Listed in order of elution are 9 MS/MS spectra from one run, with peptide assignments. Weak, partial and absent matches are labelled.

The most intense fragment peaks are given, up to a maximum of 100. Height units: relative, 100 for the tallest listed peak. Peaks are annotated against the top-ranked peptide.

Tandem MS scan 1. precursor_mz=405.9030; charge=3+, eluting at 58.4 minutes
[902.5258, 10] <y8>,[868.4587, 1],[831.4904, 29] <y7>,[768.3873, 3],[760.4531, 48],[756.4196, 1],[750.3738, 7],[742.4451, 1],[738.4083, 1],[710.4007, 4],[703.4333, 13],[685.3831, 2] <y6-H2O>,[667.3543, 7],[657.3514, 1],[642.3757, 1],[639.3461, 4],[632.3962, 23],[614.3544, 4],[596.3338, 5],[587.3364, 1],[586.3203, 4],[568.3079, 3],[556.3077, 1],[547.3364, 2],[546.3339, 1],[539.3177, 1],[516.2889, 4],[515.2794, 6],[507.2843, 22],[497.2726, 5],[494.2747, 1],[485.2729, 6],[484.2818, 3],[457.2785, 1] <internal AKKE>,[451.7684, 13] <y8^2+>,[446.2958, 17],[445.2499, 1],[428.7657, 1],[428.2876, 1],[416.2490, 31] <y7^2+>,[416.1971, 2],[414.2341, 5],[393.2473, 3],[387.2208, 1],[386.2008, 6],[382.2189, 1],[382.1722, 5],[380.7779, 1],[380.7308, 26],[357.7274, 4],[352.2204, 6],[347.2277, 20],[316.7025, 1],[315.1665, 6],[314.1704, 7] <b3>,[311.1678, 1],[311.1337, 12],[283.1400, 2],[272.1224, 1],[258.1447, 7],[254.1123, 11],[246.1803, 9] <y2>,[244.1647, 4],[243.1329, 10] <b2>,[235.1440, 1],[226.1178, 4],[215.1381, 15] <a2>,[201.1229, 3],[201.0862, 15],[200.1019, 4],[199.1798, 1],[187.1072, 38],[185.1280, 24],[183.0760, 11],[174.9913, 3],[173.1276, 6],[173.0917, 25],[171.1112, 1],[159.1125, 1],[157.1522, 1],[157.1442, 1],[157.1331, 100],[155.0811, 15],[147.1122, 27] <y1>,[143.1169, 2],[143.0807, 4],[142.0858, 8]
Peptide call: ELAAKKEAEVK
Reliability: 95%
Mods: none | Matched intensity: 20% | Cleavages seen: 5 of 10 | Protein match: Outer membrane protein beta-barrel domain-containing protein (B9G79_17755, A0A1Z3NCX3) | Location: 84-94 | Order not shown by the fragments: E1-L2, K5-E9

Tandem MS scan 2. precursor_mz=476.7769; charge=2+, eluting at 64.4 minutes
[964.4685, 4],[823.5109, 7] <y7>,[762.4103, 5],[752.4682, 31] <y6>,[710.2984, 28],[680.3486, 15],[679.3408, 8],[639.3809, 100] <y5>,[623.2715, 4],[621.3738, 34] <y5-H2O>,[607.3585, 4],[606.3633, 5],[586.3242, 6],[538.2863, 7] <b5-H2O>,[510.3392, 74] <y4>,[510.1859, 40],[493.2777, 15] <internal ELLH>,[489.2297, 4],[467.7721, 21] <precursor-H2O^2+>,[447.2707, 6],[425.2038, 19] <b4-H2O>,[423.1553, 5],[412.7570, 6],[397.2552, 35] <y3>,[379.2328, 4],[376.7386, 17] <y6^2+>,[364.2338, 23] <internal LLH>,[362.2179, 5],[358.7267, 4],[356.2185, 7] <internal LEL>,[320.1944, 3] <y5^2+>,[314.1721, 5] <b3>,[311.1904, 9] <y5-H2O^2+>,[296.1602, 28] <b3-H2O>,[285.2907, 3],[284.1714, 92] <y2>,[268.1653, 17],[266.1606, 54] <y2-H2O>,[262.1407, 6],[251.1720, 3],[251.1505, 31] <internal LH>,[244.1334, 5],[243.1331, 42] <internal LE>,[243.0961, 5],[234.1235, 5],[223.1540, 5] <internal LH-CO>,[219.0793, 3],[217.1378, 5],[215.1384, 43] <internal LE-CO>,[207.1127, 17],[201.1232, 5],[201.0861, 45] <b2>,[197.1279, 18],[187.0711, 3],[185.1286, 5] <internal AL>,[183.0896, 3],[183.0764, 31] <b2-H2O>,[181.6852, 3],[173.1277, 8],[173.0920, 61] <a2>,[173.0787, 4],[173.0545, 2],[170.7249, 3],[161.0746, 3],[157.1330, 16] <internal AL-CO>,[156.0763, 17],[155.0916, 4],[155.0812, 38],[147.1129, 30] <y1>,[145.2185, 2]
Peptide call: EALELLHK
Reliability: 99%
Mods: none | Matched intensity: 73% | Cleavages seen: 7 of 7 | Order not shown by the fragments: none

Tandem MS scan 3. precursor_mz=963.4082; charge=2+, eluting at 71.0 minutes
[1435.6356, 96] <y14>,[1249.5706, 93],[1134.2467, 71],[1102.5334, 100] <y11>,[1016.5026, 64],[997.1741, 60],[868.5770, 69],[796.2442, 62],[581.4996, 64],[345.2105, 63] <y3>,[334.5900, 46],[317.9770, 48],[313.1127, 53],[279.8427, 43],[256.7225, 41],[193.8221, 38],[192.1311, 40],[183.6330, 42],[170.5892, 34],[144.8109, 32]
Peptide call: GDC(cam)SAADFSSAGGHFNPTK
Reliability: 60%
Other contenders: other [40%]

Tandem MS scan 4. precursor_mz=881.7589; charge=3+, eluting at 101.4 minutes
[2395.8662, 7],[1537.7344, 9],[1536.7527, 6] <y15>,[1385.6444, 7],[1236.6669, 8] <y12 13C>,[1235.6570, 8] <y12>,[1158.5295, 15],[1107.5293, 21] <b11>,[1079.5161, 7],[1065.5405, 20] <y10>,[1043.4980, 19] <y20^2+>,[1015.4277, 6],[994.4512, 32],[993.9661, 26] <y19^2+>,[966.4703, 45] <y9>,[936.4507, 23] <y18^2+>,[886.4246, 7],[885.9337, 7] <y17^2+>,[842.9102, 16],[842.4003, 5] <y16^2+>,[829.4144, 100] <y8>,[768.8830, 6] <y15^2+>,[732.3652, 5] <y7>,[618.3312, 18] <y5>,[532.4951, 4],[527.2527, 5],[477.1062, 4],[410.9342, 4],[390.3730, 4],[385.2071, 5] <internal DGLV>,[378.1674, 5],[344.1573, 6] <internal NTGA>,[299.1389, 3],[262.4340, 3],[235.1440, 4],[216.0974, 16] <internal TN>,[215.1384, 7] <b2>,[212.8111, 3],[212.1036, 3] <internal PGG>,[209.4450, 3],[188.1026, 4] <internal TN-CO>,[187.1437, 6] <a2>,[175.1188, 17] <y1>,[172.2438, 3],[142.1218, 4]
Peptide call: LTNTGAVDTSFGEDGLVHPGGNLTDR
Reliability: 99%
Mods: none | Matched intensity: 71% | Cleavages seen: 14 of 25 | Protein match: Uncharacterized protein (B9G79_09650, A0A1Z3N8M4) | Location: 760-785 | Order not shown by the fragments: L1-T2, N3-A6, G12-D14, G15-L16, N22-D25

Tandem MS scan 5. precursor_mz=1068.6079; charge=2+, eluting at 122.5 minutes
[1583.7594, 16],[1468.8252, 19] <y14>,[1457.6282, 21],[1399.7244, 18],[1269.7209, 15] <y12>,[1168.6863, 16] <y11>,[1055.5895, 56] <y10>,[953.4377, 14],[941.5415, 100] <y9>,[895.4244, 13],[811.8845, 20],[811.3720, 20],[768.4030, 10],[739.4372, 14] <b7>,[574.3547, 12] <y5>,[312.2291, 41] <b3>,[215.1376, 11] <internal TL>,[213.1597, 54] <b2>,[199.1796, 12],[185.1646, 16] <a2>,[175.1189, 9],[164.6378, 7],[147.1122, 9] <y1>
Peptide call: VIVIDQAQTLNPQAANSLLK
Reliability: 99%
Mods: none | Matched intensity: 69% | Cleavages seen: 10 of 19 | Protein match: DNA polymerase III subunit delta' (holB, Q6MP27) | Location: 110-129 | Order not shown by the fragments: V1-I2, I4-Q6, P12-A15, N16-L19

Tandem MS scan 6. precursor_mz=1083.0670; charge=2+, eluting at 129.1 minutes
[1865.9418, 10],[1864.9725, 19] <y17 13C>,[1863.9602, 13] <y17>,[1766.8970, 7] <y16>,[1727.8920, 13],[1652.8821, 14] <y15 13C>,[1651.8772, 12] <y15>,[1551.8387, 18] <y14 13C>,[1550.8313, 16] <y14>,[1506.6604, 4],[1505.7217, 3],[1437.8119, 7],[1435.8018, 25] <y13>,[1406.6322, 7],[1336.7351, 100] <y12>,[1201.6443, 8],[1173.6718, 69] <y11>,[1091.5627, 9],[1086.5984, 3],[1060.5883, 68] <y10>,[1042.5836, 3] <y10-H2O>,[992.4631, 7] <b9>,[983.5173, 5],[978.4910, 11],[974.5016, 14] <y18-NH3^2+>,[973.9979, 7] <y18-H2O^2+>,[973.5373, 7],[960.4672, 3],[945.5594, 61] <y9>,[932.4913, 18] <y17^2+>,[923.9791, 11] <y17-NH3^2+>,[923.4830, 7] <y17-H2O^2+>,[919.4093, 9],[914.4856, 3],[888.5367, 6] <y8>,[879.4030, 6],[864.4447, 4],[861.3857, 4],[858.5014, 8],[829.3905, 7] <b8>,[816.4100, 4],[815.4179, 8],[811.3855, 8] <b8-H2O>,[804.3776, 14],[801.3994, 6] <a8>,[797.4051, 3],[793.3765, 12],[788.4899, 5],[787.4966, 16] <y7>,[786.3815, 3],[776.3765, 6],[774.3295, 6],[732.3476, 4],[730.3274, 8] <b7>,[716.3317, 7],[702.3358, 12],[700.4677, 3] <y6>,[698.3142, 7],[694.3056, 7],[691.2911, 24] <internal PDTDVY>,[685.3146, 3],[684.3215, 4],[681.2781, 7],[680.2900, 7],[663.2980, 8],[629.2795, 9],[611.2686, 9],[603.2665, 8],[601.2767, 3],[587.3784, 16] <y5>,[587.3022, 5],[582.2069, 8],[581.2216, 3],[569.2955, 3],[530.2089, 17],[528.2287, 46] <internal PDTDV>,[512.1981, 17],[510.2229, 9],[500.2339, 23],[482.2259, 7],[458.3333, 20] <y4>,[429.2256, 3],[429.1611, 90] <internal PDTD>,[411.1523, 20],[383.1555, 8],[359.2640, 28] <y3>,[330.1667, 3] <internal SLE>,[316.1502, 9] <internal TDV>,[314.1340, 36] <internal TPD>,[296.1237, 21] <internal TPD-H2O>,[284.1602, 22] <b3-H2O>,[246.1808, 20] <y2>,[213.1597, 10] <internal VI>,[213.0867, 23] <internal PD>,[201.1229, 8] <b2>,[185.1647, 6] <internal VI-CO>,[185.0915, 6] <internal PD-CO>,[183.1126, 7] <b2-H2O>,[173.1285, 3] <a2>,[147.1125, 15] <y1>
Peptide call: LSTPDTDVYLDGTSLEVIVK
Reliability: 99%
Mods: none | Matched intensity: 70% | Cleavages seen: 18 of 19 | Protein match: UVB-resistance protein (B9G79_06835, A0A1Z3N779) | Location: 194-213 | Order not shown by the fragments: L1-S2

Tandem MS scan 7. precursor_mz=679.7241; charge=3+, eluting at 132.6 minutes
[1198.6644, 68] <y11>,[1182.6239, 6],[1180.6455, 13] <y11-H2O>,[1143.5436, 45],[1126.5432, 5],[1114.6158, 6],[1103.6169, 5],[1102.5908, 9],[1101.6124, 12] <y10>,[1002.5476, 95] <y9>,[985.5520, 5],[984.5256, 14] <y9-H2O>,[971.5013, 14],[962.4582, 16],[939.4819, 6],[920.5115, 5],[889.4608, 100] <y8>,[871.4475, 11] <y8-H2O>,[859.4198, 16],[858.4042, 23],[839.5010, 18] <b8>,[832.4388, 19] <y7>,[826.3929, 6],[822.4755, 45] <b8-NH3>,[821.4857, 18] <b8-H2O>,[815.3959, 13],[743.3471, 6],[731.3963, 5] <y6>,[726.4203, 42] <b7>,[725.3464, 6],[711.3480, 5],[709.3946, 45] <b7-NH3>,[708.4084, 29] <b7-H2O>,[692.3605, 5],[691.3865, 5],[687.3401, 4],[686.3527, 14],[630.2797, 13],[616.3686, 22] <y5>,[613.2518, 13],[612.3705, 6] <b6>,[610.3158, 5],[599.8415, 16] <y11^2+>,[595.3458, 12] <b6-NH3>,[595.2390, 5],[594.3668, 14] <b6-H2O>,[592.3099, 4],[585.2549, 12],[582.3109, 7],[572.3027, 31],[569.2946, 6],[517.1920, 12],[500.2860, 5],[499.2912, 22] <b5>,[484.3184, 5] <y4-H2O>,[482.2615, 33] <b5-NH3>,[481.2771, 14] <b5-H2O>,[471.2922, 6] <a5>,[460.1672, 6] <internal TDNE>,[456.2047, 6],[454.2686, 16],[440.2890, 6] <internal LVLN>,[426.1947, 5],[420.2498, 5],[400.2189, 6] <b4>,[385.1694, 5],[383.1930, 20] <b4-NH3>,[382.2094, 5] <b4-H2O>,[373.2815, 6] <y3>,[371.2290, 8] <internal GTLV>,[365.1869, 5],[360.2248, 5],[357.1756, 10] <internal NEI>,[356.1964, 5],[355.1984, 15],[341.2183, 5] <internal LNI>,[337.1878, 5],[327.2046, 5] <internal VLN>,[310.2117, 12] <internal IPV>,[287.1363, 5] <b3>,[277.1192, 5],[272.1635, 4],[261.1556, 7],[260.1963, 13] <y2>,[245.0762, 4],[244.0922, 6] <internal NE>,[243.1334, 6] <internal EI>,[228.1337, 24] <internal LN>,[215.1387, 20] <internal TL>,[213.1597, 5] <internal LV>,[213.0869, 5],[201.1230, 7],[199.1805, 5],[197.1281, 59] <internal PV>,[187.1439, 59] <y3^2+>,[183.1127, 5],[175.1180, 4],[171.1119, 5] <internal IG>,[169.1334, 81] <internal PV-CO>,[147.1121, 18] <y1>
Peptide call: QGTLVLNIPVIGTDNEILK
Reliability: 99%
Mods: none | Matched intensity: 70% | Cleavages seen: 15 of 18 | Protein match: Hexapeptide transferase family protein (Bd1684, Q6MMF0) | Location: 40-58 | Order not shown by the fragments: Q1-T3, N15-E16

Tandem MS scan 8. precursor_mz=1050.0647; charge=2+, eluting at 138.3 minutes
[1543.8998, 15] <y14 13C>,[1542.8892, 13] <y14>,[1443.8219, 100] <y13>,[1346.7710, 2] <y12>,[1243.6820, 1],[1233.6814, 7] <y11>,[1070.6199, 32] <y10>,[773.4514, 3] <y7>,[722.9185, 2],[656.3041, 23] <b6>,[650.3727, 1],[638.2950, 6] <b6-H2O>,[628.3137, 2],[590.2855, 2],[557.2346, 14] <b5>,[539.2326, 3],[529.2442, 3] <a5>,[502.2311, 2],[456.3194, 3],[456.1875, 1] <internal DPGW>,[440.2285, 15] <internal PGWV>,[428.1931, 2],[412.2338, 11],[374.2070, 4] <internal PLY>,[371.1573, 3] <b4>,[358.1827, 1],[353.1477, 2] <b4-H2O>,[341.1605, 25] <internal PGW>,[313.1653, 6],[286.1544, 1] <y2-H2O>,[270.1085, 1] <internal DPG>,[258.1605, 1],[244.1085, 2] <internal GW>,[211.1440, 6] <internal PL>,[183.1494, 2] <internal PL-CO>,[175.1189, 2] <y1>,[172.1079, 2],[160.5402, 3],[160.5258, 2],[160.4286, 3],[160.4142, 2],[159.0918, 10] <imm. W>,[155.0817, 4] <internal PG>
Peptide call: TDPGWVPLYPSISGLLVER
Reliability: 90%
Mods: none | Matched intensity: 86% | Cleavages seen: 8 of 18 | Protein match: Phosphoenolpyruvate synthase (ppsA, Q6MIK2) | Location: 827-845 | Order not shown by the fragments: T1-G4, P10-I12, S13-E18

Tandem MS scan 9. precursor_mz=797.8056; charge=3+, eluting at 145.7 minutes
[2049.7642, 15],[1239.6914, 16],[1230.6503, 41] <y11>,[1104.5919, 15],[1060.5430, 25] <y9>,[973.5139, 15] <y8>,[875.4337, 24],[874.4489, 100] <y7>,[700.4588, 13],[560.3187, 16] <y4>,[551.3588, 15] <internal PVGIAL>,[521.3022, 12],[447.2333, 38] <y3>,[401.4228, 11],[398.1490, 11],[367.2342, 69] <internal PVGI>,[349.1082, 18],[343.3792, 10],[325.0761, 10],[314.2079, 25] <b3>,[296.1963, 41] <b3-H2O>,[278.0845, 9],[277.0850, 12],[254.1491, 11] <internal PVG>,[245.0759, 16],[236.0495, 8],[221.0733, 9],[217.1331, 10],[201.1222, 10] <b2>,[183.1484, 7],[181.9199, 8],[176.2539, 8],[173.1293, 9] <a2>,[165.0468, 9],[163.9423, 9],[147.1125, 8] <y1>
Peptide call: LSILAPVGIALLGLSVGQEINWK
Reliability: 90%
Mods: none | Matched intensity: 62% | Cleavages seen: 9 of 22 | Protein match: Transcription elongation factor GreAB (B9G79_16805, A0A1Z3NCE6) | Location: 88-110 | Order not shown by the fragments: L1-S2, L4-L12, G13-L14, G17-E19, N21-W22

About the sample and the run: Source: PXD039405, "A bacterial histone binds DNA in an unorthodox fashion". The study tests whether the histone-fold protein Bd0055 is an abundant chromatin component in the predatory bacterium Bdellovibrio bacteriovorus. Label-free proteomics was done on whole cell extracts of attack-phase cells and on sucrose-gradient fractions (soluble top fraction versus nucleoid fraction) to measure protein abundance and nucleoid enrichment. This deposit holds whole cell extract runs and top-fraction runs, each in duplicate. Experimental condition: organism: Bdellovibrio bacteriovorus; material: cells; extract: whole cell extract; method: Q Exactive, HCD, 120 min gradient. Proteins were subjected to digestion with trypsin. Method used for fragmentation: HCD.